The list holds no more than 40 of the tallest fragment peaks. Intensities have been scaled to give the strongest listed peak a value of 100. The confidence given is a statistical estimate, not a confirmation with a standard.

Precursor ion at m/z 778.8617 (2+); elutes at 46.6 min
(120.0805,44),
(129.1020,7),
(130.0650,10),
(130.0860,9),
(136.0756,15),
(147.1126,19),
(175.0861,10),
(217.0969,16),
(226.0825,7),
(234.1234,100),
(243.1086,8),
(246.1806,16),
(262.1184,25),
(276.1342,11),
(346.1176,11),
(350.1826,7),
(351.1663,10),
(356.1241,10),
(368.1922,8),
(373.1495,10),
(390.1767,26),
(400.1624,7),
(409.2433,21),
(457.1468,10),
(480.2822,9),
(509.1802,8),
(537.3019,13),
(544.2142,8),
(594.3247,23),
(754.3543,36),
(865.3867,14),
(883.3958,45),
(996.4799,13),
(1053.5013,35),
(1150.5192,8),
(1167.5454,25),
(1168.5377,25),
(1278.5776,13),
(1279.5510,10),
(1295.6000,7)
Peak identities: {"147.1126": "y1 +K", "246.1806": "y2 +V", "409.2433": "y3 +Y", "480.2822": "y4 +A", "537.3019": "y5 +G", "594.3247": "y6 +G", "754.3543": "y7 +C[Carbamidomethyl]", "883.3958": "y8 +E", "996.4799": "y9 +I", "1053.5013": "y10 +G", "1167.5454": "y11 +N", "1295.6000": "y12 +Q", "262.1184": "b2 +NF", "390.1767": "b3 +Q", "129.1020": "y1-H2O", "130.0860": "y1-NH3", "865.3867": "y8-H2O", "1150.5192": "y11-NH3", "1278.5776": "y12-NH3", "373.1495": "b3-NH3", "544.2142": "b5-NH3", "234.1234": "a2", "243.1086": "internal QN", "276.1342": "internal FQ", "346.1176": "internal C[Carbamidomethyl]GGA", "120.0805": "imm(F)", "136.0756": "imm(Y)"}
Proposed peptide: NFQNGIEC[Carbamidomethyl]GGAYVK (99%)
Monoisotopic mass: 1555.7089 Da; Precursor error: -0.1 ppm; Bond coverage: 12 of 13; Taxon: Homo sapiens; Order not shown by the fragments: N1-F2

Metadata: The biological material was derived from Homo sapiens. Conditions of this sample: clinical group: histologically normal; time: adult; material: B cells; extract: basic reversed-phase peptide fractionation; method: basic reversed-phase fractionation, LTQ Orbitrap Elite; fraction: 03. Ion dissociation was performed by HCD.